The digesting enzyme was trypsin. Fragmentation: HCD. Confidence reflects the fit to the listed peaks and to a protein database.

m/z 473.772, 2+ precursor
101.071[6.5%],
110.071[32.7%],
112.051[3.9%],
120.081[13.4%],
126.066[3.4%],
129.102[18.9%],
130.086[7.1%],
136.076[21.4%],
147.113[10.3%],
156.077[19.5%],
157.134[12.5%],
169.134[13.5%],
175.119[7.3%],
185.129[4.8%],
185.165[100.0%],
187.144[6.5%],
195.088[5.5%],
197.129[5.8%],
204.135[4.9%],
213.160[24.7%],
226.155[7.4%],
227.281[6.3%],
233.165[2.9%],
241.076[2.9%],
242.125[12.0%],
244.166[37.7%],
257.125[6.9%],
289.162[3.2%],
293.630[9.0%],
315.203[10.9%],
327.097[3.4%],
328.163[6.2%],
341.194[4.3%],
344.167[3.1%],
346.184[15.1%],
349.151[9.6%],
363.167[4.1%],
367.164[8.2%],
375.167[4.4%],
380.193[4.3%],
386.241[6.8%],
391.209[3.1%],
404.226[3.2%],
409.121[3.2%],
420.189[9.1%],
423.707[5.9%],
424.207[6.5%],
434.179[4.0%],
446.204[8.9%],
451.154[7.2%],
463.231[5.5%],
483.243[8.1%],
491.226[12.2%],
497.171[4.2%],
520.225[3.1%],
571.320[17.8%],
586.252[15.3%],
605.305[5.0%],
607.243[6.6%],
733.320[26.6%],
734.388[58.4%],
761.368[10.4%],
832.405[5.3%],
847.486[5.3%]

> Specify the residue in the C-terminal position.
K (lysine).

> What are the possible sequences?
VIYGQAAPK 0.99

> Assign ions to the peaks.
101.071	imm(Q)
129.102	y1-H2O
130.086	y1-NH3
136.076	imm(Y)
147.113	y1
185.165	a2
213.160	b2
226.155	y2-H2O
244.166	y2
257.125	internal-GQA
315.203	y3
328.163	internal-GQAA
349.151	internal-YGQ
386.241	y4
420.189	internal-YGQA
571.320	y6
734.388	y7

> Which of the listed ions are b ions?
b2.

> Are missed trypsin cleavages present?
There are none.